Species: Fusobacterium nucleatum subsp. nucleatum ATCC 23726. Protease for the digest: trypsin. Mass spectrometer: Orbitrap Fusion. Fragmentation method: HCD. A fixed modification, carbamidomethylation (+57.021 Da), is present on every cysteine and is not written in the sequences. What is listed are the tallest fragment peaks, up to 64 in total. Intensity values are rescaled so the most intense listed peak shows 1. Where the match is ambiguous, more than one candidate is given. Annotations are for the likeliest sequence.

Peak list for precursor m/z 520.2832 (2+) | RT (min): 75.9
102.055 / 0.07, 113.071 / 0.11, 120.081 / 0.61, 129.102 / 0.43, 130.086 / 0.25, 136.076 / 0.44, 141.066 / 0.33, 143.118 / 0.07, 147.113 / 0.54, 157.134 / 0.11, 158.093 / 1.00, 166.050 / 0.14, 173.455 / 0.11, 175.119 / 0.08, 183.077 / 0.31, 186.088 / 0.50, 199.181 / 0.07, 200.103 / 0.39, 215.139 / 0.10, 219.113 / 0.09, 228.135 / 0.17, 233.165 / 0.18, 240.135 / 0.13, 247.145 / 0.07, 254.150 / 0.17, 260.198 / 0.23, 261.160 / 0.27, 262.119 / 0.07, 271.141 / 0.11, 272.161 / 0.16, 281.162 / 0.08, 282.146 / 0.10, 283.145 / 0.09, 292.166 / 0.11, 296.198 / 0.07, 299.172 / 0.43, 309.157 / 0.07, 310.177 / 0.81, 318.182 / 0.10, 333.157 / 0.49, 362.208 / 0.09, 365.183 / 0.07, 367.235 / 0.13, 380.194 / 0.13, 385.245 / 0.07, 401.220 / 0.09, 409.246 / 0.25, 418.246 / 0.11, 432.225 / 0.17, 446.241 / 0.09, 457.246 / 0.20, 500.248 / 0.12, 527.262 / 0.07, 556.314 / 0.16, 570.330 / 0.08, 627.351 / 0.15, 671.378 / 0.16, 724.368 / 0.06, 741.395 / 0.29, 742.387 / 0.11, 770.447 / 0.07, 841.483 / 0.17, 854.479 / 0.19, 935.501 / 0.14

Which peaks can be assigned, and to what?
147.113 y1, 310.177 y2, 409.246 y3, 556.314 y4, 627.351 y5, 741.395 y6, 854.479 y7, 186.088 b2, 299.172 b3, 129.102 y1-H2O, 130.086 y1-NH3, 292.166 y2-H2O, 724.368 y6-NH3, 281.162 b3-H2O, 282.146 b3-NH3, 158.093 a2, 219.113 internal-AF, 228.135 internal-LN, 247.145 internal-FV, 318.182 internal-AFV, 333.157 internal-NAF, 432.225 internal-NAFV, 446.241 internal-LNAF, 120.081 F immonium, 136.076 Y immonium

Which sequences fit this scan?
- NALNAFVYK [0.99]
Probable co-eluting peptide: AQAVTLFYK (2+), giving 200.103 b2, 271.141 b3, 457.246 y3, 570.330 y4, 671.378 y5, 770.447 y6, 841.483 y7